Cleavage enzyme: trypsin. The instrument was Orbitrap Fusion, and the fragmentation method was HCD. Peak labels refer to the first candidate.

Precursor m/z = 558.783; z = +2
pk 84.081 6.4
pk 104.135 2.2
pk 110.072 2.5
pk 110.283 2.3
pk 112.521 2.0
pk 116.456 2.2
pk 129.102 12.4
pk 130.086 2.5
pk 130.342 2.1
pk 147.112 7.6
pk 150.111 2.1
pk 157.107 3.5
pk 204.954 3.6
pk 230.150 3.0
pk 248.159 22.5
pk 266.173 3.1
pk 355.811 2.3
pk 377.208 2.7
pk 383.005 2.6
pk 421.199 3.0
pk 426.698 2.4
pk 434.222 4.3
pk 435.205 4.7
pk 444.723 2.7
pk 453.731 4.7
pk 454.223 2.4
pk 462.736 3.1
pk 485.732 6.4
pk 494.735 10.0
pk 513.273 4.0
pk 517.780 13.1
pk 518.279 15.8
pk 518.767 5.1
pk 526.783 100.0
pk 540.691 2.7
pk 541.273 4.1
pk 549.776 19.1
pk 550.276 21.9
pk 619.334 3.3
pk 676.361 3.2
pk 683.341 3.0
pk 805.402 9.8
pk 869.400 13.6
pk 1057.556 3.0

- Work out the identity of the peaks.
  y1+ at 147.112, y2+ at 248.159, y3+ at 377.208, y4+ at 434.222, y6+ at 676.361, b5+ at 683.341, b7+ at 869.400, b7++ at 435.205, b8++ at 485.732, y1-H2O+ at 129.102, y1-NH3+ at 130.086, y2-H2O+ at 230.150, b7-CH4SO+ at 805.402, b7-NH3++ at 426.698, a2+ at 266.173, precursor-CH4SO++ at 526.783, precursor-H2O++ at 549.776, precursor-NH3++ at 550.276, imm K-NH3 at 84.081, imm H at 110.072

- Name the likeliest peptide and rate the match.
  * RHM[+15.9949]NKGETK (firm)

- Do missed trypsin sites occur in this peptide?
  Yes, 2; the enzyme did not cut after R1 and K5.

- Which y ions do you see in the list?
  y1, y2, y3, y4 and y6.

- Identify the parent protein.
  tRNA (guanine(27)-N(2))-dimethyltransferase (TRMT1L, Q7Z2T5), residues 205 to 213.

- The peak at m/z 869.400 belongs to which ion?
  The ion b7+ gives the peak at m/z 869.400; it corresponds to the first 7 residues (RHMNKGE), charge 1+.